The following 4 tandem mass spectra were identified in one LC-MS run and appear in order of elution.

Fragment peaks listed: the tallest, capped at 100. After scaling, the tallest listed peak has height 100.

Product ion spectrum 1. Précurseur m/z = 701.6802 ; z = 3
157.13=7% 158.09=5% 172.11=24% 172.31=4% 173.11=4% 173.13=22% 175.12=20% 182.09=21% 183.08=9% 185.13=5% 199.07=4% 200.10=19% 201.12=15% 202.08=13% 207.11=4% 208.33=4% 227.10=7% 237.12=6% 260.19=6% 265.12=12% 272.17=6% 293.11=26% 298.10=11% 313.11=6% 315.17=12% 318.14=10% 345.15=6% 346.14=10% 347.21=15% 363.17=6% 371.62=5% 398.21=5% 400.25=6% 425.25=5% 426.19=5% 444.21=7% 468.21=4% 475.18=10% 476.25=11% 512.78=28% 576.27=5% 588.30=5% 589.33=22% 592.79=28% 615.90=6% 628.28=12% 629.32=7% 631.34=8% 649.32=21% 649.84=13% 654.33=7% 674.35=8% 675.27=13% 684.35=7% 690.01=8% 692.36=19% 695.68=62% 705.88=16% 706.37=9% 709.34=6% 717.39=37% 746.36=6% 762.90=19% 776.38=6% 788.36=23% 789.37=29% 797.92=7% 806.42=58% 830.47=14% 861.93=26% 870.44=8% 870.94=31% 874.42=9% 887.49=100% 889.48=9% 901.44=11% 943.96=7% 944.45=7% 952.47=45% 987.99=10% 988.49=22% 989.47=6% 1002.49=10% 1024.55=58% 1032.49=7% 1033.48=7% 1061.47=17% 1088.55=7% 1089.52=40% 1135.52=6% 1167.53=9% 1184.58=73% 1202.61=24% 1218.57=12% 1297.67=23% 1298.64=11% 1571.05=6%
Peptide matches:
1. QAYESNLIC[Carbamidomethyl]HGLQLEATR	99%
Formula: C89H143N27O30S
Share of listed intensity explained: 67%
Bonds covered: 16 of 17
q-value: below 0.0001
Order not fixed by the main ion series: A16-T17
Ion assignments:
ion	m/z
y8	887.49
y10	1184.58
precursor-H2O+++	695.68
y14++	806.42
y9	1024.55
y16++	952.47
y6	717.39
y15++	870.94
y9++	512.78
y10++	592.79
y15-H2O++	861.93
internal-YE	293.11
a2	172.11
y11	1297.67
b7-H2O	788.36
y5	589.33
y17++ iso1	988.49
b2-H2O	182.09
y1	175.12
b2	200.10
y13++	762.90
b9-H2O	1061.47
y12++	705.88
y3	347.21
y7	830.47
b6-H2O	675.27
internal-SN	202.08
internal-SNL	315.17
b11-H2O++	628.28
internal-YE-CO	265.12
b8-H2O	901.44
internal-C[Carbamidomethyl]H	298.10
y4	476.25
y17++	987.99
b3-NH3	346.14
b4-NH3	475.18
b2-NH3	183.08
internal-ESNL	444.21
y16-NH3++	943.96
b3-H2O	345.15
b3	363.17
y1-NH3	158.09

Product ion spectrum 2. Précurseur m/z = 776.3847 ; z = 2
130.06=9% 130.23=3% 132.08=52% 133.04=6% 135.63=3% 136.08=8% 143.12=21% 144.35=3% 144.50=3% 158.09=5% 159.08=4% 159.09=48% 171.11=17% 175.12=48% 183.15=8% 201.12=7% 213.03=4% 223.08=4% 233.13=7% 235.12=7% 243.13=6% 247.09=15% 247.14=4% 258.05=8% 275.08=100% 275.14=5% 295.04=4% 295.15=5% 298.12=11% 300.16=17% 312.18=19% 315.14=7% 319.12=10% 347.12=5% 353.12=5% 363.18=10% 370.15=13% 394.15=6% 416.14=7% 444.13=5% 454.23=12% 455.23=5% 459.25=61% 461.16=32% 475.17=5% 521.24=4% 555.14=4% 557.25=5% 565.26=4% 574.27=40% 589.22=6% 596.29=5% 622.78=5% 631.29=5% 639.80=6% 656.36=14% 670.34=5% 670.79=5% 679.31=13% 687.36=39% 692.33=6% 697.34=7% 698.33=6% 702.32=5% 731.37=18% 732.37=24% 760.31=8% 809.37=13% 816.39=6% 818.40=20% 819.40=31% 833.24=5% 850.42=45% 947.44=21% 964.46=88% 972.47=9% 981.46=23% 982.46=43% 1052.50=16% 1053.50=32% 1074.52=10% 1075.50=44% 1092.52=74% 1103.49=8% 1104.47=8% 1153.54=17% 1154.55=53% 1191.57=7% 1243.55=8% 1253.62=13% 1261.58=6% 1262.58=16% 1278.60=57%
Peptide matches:
1. GLEVTAYSPLGSSDR	90%
Formula: C66H106N18O25
Share of listed intensity explained: 14%
Bonds covered: 9 of 14
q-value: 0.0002
Order not fixed by the main ion series: G1-L2, P9-L10, G11-D14
Ion assignments:
ion	m/z
y1	175.12
y9	981.46
a2	143.12
y8	818.40
y7	731.37
b3	300.16
y11	1153.54
b2	171.11
y10	1052.50
imm Y	136.08
y1-NH3	158.09
y5	521.24
Apparently also in the isolation window: NC[Carbamidomethyl]WQNYLDFHR, 2+, precursor 776.84. Ions: b2 275.08, y2 312.18, y3 459.25, b3 461.16, y4 574.27, b4 589.22, y5 687.36, y6 850.42, y7 964.46, y8 1092.52, y9 1278.60

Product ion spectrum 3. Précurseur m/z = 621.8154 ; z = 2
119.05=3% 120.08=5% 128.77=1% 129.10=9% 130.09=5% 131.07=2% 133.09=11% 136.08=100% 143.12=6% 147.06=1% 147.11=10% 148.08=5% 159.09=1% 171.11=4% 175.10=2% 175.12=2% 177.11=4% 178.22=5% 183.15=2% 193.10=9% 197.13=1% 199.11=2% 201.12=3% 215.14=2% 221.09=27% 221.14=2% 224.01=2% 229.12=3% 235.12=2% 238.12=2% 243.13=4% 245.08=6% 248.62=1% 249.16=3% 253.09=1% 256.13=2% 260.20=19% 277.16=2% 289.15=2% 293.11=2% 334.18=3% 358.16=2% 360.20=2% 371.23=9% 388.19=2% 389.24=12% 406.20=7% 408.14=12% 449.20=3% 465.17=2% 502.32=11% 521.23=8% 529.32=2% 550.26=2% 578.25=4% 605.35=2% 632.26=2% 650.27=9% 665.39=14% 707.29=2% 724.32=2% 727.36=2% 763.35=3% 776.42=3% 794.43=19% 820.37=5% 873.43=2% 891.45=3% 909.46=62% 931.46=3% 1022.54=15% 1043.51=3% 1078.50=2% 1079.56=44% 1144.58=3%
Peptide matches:
1. YGIDEYLELK	99%
Formula: C58H87N11O19
Share of listed intensity explained: 81%
Bonds covered: 9 of 9
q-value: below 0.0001
Order not fixed by the main ion series: none
Ion assignments:
ion	m/z
imm Y	136.08
y7	909.46
y9	1079.56
b2	221.09
y2	260.20
y6	794.43
y8	1022.54
y5	665.39
y3	389.24
internal-DEY	408.14
y4	502.32
y1	147.11
a2	193.10
y1-H2O	129.10
y3-H2O	371.23
internal-IDEY	521.23
internal-EYL	406.20
internal-GI-CO	143.12
internal-DE	245.08
y1-NH3	130.09
b5	578.25
internal-LE	243.13
internal-GI	171.11
internal-YL-CO	249.16
b4	449.20
internal-ID	229.12
b3	334.18
internal-ID-CO	201.12
y6-H2O	776.42
y7-H2O	891.45
internal-IDE	358.16
internal-YL	277.16
internal-LE-CO	215.14
b9-H2O	1078.50
internal-EY	293.11
internal-EYL-H2O	388.19

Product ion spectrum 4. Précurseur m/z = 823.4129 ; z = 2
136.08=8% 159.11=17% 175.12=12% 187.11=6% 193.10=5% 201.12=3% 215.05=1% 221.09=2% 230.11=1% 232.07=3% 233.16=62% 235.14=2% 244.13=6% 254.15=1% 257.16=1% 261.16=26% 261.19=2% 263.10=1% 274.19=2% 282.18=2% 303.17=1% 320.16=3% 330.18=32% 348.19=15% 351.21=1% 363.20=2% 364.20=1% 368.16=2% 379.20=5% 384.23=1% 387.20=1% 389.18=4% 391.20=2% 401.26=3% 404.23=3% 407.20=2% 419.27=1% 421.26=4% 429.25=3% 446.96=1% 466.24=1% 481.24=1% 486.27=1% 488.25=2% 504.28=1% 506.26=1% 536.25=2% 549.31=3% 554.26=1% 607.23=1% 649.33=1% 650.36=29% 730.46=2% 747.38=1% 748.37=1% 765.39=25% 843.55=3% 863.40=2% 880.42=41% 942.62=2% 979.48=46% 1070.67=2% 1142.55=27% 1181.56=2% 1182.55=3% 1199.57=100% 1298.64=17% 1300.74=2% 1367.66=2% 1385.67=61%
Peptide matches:
1. FISVGYVDDTQFVR	99%
Formula: C76H112N18O23
Share of listed intensity explained: 91%
Bonds covered: 12 of 13
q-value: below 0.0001
Order not fixed by the main ion series: F1-I2
Ion assignments:
ion	m/z
y10	1199.57
a2	233.16
y12	1385.67
y8	979.48
y7	880.42
b3-H2O	330.18
y5	650.36
y9	1142.55
b2	261.16
y6	765.39
y11	1298.64
internal-SV-CO	159.11
b3	348.19
y1	175.12
imm Y	136.08
internal-SVG	244.13
internal-SV	187.11
internal-GY-CO	193.10
y3	421.26
y4	549.31
internal-VGY	320.16
internal-IS	201.12
b4-H2O	429.25
y3-NH3	404.23
y10-NH3	1182.55
internal-GY	221.09
internal-SVGY	407.20
y10-H2O	1181.56
y2	274.19
y12-H2O	1367.66
b5	504.28
y8-H2O++	481.24
b6-H2O	649.33
y2-NH3	257.16
internal-TQ	230.11
b5-H2O	486.27
y6-H2O	747.38

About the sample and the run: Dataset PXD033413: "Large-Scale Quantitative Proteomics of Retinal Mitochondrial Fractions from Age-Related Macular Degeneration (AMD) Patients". The sample was prepared from Homo sapiens. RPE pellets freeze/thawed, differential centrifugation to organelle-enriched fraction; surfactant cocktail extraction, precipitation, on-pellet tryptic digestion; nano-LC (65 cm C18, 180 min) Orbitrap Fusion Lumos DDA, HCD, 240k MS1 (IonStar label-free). The sample: material: retinal pigment epithelium, organelle-enriched fraction; clinical group: early AMD (Minnesota Grading System stage 2). Proteins were digested with trypsin. Data acquired on Orbitrap Fusion Lumos.